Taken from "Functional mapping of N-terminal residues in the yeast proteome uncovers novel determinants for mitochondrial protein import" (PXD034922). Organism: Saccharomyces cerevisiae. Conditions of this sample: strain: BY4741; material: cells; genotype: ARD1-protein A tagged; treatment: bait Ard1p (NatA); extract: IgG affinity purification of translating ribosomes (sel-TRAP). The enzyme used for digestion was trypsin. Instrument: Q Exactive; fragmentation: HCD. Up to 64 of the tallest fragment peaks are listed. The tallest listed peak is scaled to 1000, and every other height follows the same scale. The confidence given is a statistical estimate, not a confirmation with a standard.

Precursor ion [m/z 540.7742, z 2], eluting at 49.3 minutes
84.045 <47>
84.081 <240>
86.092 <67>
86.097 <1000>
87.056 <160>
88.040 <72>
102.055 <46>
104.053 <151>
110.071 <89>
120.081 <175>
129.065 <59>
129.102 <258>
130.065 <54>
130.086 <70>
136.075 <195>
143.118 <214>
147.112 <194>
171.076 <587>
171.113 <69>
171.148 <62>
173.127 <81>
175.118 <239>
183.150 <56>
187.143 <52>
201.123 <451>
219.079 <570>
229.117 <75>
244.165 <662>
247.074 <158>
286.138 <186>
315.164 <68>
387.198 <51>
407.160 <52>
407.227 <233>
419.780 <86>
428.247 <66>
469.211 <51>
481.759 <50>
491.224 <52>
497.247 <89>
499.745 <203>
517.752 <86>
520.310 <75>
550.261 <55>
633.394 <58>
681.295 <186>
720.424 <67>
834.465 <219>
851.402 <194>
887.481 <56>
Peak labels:
  147.11 y1 +K
  244.17 y2 +P
  407.23 y3 +Y
  520.31 y4 +L
  633.39 y5 +I
  720.42 y6 +S
  834.47 y7 +N
  247.07 b2 +DM
  129.10 y1-H2O
  130.09 y1-NH3
  88.04 a1
  219.08 a2
  173.13 SI-CO internal
  201.12 SI internal
  315.16 NSI internal
  428.25 NSIL internal
  84.08 immonium K-NH3
  86.10 immonium L/I
  87.06 immonium N
  104.05 immonium M
  136.08 immonium Y
What it could be:
* DMNSILYPK (prob. 99%)
Modifications: none
Theoretical neutral mass: 1079.5321 Da
Precursor mass error: +1.6 ppm
Intensity explained: 61%
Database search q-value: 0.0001
Protein's organism: Saccharomyces cerevisiae
Residues the ladder does not order: D1-M2